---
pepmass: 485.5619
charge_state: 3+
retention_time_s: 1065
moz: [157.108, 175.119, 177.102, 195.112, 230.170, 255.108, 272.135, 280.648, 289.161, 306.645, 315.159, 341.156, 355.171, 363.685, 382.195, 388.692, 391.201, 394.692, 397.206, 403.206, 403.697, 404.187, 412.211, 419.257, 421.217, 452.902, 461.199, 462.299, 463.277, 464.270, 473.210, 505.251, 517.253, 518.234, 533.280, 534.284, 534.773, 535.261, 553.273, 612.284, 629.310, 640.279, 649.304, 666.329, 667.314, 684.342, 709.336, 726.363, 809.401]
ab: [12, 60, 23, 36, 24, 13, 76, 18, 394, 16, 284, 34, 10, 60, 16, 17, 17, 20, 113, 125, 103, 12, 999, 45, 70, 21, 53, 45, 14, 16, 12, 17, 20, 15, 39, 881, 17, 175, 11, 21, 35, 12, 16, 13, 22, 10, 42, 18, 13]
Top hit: [TMTpro]-NDPPS[Phospho]RDNR
Probability correct: 0.99
Other candidates: -
Modifications: a TMTpro tag on the N-terminus and phosphorylation on S5; Formula: C49[13C]7H93N18[15N]2O23P; Theoretical neutral mass: 1453.6636 Da; Intensity explained: 74%; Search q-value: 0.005; Species: Homo sapiens; Neutral mass: 1453.664 Da; Order taken from the database: P3-S5
What each peak is: 157.108 = y1-H2O | 175.119 = y1 | 195.112 = int. PP | 272.135 = y2-NH3 | 280.648 = y4^2 | 289.161 = y2 | 315.159 = y5-H3PO4^2 | 363.685 = y6-H3PO4^2 | 404.187 = y3 | 412.211 = y7-H3PO4^2 | 419.257 = b1 | 452.902 = precursor-H3PO4^3 | 461.199 = y7^2 | 517.253 = b2-NH3 | 534.284 = b2 | 534.773 = b7-H3PO4^2 | 629.310 = y5-H3PO4 | 726.363 = y6-H3PO4

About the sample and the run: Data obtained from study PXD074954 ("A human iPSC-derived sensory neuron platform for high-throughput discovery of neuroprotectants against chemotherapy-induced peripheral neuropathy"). Organism: Homo sapiens. Sample details: run type: fraction series; extract: Fe-NTA phosphopeptide enrichment; fraction: 7. The protein sample was treated with trypsin for digestion. Spectra from Orbitrap Ascend, fragmentation method HCD.